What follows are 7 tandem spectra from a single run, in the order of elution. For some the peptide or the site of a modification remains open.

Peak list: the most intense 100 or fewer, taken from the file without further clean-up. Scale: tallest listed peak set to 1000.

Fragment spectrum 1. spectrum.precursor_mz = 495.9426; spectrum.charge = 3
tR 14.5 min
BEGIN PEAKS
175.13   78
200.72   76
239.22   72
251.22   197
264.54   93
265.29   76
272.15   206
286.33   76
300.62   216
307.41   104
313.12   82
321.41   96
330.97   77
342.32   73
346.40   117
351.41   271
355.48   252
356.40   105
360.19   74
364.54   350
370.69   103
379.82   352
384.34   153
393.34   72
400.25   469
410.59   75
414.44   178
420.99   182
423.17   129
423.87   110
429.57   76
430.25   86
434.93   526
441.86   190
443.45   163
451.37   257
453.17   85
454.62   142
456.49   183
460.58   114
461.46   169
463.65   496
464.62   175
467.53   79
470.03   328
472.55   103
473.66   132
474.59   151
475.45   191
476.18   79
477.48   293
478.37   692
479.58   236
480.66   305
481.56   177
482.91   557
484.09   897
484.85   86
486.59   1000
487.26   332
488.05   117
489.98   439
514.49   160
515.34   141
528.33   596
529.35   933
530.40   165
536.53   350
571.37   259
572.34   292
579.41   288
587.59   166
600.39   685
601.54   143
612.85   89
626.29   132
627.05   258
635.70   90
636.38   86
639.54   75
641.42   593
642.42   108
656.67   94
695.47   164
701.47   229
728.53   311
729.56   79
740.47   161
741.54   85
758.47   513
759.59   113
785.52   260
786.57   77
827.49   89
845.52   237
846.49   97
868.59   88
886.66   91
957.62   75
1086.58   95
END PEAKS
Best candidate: [+57.0215]-VRTNLSGTAEKPR [0.65]
Measured neutral mass: 1484.806 Da
Interpreted peaks: y4 529.35 | y5 600.39 | b4 528.33 | b5 641.42 | b8-H2O²⁺ 434.93 | y7 758.47 | y3 400.25 | parent-H2O³⁺ 489.98 | y7²⁺ 379.82 | b6²⁺ 364.54 | b6 728.53 | y6²⁺ 351.41 | b7 785.52 | y8 845.52 | y6 701.47 | y2 272.15 | y11²⁺ 587.59 | y4+i 530.40 | y5+i 601.54 | y8²⁺ 423.17 | y7+i 759.59 | b5+i 642.42 | y8+i 846.49 | b5²⁺ 321.41 | b10 1086.58 | b12²⁺ or y12-H2O²⁺ 656.67 | b6+i 729.56 | y1 175.13 | b7+i 786.57 | y3²⁺ 200.72 | b9 957.62 | y6-H2O²⁺ 342.32 | b7²⁺ 393.34

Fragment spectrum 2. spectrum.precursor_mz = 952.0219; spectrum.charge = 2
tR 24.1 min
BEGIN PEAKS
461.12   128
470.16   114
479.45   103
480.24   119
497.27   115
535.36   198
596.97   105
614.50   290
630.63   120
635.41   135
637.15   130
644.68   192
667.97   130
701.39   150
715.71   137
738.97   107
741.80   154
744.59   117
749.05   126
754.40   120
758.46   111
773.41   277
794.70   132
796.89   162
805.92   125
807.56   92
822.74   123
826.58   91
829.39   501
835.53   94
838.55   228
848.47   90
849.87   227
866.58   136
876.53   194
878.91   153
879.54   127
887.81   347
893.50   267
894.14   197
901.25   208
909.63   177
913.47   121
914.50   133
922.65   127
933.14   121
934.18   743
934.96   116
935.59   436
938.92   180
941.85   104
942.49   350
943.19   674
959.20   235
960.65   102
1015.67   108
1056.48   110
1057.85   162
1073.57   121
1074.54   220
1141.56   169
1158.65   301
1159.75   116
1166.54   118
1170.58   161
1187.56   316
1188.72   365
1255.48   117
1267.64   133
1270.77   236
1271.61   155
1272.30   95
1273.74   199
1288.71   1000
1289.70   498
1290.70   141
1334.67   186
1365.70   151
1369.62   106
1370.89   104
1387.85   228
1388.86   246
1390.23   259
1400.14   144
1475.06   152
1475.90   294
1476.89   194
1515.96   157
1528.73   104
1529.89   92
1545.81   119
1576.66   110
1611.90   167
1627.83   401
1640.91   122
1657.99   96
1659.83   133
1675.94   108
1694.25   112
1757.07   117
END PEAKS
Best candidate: VKEASVTNDTLNNQIKK isolated at M+1 [0.75]; else VKEASVTNDTLN[+0.9840]NQIKK [0.20]
The 1 Da shift has two readings: isotope or deamidation.
Protein's organism: Staphylococcus aureus
Measured neutral mass: 1902.029 Da (M+1 peak)
Interpreted peaks (first sequence): y11 1288.71 | b8 829.39 | y11+i 1289.70 | b15 1627.83 | parent-H2O²⁺ 942.49 | y10 1187.56 | b11 1158.65 | b6 614.50 | y14²⁺ 773.41 | y12+i 1388.86 | y12 1387.85 | b11-NH3 1141.56 | y9 1073.57 | y14 1545.81 | y6 744.59 | b11+i 1159.75 | b5-H2O 497.27 | b13-NH3 or y12-H2O 1369.62

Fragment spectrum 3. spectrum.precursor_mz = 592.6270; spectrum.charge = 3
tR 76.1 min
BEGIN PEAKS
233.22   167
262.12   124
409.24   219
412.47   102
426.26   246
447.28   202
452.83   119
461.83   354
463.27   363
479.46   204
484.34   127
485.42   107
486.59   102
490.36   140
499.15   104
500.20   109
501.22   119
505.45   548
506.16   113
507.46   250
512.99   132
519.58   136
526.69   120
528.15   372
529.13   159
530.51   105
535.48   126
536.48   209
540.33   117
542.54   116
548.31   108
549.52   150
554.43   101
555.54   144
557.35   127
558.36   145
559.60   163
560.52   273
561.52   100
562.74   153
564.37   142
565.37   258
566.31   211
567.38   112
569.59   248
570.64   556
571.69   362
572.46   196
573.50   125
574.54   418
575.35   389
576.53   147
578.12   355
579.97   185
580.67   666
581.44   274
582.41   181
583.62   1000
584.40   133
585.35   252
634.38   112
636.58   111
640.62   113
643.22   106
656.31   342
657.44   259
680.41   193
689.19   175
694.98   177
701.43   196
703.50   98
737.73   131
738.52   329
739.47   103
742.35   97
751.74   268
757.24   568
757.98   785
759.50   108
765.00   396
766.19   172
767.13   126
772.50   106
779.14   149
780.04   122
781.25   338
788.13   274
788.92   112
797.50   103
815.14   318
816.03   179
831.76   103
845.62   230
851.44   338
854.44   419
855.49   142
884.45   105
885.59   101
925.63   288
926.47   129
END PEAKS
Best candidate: HLTDVN[+0.9840]GIAGYEMQVK [0.90]
Protein's organism: Staphylococcus aureus
Measured neutral mass: 1774.859 Da
Interpreted peaks: y4 505.45 | y7 854.44 | y8²⁺ 463.27 | b9²⁺ 461.83 | b8 851.44 | b7 738.52 | y8 925.63 | y7+i 855.49 | b10²⁺ 490.36 | y8+i 926.47 | y5 634.38 | b12²⁺ 636.58 | b7+i 739.47 | y6 797.50

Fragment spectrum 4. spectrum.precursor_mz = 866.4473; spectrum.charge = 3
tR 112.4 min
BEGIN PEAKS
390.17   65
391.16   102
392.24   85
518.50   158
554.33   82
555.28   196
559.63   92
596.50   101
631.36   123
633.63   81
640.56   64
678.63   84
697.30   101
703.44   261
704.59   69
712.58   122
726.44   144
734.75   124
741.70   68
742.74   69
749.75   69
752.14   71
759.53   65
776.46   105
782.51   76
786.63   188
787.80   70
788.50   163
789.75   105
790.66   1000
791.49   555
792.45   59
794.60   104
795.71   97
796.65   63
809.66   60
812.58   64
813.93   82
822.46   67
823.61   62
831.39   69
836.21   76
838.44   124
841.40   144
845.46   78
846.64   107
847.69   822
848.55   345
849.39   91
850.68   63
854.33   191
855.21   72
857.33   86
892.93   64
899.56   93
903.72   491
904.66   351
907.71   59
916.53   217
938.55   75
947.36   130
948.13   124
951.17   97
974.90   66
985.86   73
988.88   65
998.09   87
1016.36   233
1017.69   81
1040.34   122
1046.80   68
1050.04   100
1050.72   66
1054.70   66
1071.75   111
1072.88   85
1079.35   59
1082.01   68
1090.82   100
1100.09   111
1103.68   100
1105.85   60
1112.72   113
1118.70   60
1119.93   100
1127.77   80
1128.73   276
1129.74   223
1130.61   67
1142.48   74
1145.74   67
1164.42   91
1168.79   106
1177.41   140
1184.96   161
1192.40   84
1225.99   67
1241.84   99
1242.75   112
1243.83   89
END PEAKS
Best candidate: VEAVVEELGGEKIDIVQWNEDPK isolated at M+1 [0.98]
Protein's organism: Staphylococcus aureus
Measured neutral mass: 2596.320 Da (M+1 peak)
Interpreted peaks: y9 1128.73 | y9+i 1129.74 | y7 916.53 | y6 788.50 | y21²⁺ 1184.96 | b16²⁺ 841.40 | b21²⁺ 1177.41 | b11 1112.72 | y18²⁺ 1050.04 | b20²⁺ 1119.93 | b18²⁺ 998.09 | y14²⁺ 836.21 | y17²⁺ 985.86

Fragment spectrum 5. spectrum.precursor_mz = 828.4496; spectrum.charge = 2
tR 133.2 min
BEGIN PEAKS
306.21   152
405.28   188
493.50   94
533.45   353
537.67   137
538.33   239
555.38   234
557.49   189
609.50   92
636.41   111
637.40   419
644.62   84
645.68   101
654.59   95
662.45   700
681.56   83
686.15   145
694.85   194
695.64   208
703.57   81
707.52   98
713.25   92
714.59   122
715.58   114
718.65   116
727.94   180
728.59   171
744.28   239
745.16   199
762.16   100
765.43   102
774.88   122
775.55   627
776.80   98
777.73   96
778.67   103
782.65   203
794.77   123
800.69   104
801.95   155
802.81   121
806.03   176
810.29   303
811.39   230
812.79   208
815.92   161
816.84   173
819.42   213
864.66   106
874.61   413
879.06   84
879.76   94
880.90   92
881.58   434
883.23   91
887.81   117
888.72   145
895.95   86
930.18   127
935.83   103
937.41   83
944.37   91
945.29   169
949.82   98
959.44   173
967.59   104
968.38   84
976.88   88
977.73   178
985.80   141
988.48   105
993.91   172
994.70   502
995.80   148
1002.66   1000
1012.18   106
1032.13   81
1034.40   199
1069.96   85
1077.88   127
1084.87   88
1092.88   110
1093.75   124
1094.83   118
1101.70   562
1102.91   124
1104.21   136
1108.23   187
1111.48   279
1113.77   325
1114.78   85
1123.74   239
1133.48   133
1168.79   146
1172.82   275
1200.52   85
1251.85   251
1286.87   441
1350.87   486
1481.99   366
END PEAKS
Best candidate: [+57.0215]-GAALNAVQVLEQVMR [0.65]
Measured neutral mass: 1654.885 Da
Interpreted peaks: y8 1002.66 | y5 662.45 | y6 775.55 | y9 1101.70 | b10 994.70 | b13 1350.87 | y11 1286.87 | b9 881.58 | y7 874.61 | b14 1481.99 | y4 533.45 | y10 1172.82 | b12 1251.85 | b11 1123.74 | b6-NH3 538.33 | b6 555.38 | y3 405.28 | y2 306.21 | b10+i 995.80

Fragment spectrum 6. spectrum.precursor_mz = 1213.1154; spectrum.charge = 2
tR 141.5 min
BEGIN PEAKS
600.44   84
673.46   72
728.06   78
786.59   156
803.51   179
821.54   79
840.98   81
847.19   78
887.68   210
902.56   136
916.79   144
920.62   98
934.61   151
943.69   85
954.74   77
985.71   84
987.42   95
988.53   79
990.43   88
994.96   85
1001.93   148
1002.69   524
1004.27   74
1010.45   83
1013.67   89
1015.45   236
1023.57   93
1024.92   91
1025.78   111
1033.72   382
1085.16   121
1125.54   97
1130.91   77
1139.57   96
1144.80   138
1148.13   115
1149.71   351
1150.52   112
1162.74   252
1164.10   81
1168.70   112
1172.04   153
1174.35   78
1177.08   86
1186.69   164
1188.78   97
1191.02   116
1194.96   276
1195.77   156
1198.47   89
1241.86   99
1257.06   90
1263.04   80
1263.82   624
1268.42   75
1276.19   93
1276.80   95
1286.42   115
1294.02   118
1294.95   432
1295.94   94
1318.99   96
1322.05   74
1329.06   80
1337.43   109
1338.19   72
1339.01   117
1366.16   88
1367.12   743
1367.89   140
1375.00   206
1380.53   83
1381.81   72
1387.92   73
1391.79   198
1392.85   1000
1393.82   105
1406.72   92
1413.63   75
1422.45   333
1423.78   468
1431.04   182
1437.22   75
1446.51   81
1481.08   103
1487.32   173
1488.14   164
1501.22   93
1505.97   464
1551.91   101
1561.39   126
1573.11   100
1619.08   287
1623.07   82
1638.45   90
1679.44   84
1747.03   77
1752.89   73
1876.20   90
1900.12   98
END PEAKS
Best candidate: VSFTDEQLIENFN[+0.9840]TLQDVLAK [0.98]
Protein's organism: Staphylococcus aureus
Measured neutral mass: 2424.216 Da
Interpreted peaks: y12 1392.85 | y11 1263.82 | y9 1002.69 | b12 1423.78 | y13 1505.97 | b9 1033.72 | y10 1149.71 | y14 1619.08 | b10 1162.74 | y8 887.68 | y7 786.59 | b10-H2O 1144.80 | b8-H2O 902.56 | y10+i 1150.52 | y12+i 1393.82 | b8 920.62 | b11 1276.80 | b12-NH3 1406.72 | y16 1876.20 | y9-NH3 985.71 | y15 1747.03 | b15 1752.89 | y6 673.46

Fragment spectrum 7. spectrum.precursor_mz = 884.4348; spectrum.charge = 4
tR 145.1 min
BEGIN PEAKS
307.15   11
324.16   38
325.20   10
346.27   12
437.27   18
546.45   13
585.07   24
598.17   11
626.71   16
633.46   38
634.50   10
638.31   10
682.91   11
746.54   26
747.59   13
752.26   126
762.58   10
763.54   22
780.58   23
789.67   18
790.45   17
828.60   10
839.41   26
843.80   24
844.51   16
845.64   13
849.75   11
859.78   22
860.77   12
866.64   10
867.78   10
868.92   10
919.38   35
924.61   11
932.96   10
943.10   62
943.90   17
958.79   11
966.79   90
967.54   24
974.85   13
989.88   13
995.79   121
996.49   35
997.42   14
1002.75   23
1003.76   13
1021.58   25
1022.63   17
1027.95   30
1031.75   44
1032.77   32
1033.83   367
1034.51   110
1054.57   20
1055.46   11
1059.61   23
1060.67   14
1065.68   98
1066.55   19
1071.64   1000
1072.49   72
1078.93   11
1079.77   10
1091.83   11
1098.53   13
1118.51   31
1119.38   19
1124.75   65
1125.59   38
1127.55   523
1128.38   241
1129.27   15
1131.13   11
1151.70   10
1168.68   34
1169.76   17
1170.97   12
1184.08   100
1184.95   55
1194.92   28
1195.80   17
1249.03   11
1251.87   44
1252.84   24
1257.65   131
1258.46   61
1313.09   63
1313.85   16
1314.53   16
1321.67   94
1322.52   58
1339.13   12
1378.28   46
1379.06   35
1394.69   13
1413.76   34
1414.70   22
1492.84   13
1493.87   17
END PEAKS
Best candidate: none found
Measured neutral mass: 3533.710 Da

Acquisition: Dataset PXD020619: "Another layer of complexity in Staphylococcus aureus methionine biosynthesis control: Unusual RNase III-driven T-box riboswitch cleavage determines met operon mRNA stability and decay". organism=Staphylococcus aureus subsp. aureus str. Newman. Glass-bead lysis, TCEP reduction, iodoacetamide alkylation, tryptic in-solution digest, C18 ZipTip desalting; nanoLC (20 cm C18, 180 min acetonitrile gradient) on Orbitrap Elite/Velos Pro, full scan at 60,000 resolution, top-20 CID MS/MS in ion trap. The sample: strain: Newman; material: cells; medium: chemically defined medium without methionine; treatment: methionine addition after methionine deprivation; dose: 10 mM methionine; time: 60 min after methionine addition; method: Orbitrap Elite, label-free. Proteolysis: trypsin. Method used for fragmentation: CID. The fragment scans are low resolution (about ±0.5 m/z).